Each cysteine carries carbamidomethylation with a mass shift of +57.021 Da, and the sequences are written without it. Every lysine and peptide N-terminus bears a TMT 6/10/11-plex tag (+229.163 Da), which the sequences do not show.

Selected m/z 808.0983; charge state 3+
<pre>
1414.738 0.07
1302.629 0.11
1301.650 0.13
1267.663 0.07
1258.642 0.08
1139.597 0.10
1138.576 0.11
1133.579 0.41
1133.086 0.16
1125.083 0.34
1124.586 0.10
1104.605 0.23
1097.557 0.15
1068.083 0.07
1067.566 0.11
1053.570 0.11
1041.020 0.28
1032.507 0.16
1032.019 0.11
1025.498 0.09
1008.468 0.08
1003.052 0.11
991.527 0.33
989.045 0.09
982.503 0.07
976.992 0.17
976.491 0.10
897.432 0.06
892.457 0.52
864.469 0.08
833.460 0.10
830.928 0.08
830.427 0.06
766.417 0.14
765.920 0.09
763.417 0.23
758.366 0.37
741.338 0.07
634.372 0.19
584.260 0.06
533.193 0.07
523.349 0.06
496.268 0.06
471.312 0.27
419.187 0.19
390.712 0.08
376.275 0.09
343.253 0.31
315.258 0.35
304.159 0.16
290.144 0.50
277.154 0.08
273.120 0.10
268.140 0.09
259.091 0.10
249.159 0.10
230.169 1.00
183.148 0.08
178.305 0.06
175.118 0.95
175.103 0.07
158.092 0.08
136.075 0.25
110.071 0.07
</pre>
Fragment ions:
Imm-Y: 136.075
y1-NH3: 158.092
y1: 175.118
tag ion: 230.169
int LY-CO: 249.159
int EE: 259.091
y2-NH3: 273.120
int LY: 277.154
y2: 290.144
a1: 315.258
b1: 343.253
y3: 419.187
b2: 471.312
b3: 634.372
y6-NH3: 741.338
y6: 758.366
b4: 763.417
y12^2: 765.920
y12^2 13C: 766.417
y13^2: 830.427
y13^2 13C: 830.928
a5: 864.469
b5: 892.457
y7-NH3: 897.432
y15^2: 976.491
y15^2 13C: 976.992
b6: 991.527
y8-NH3: 1025.498
b7: 1104.605
b16^2: 1124.586
y9-NH3: 1138.576
b8: 1267.663
y10-NH3: 1301.650
y11-NH3: 1414.738
Proposed sequence: IQYEEVLYIQRPIEEDR 0.99
Elemental formula: C106[13C]4H173N26[15N]O34
Monoisotopic mass: 2421.2743 Da
Error: -0.5 ppm
Share of listed intensity explained: 68%
Cleavages seen: 12 of 16
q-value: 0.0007
Neutral mass: 2421.273 Da

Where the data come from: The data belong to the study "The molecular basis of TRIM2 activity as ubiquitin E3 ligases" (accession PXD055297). Organisms in this study: Homo sapiens and Mus musculus. Sample details: method: TMT isobaric labelling, high pH reversed-phase fractionation, nanoLC-MS/MS DDA; fraction: fraction 10. Protease for the digest: trypsin. Fragmentation technique: HCD.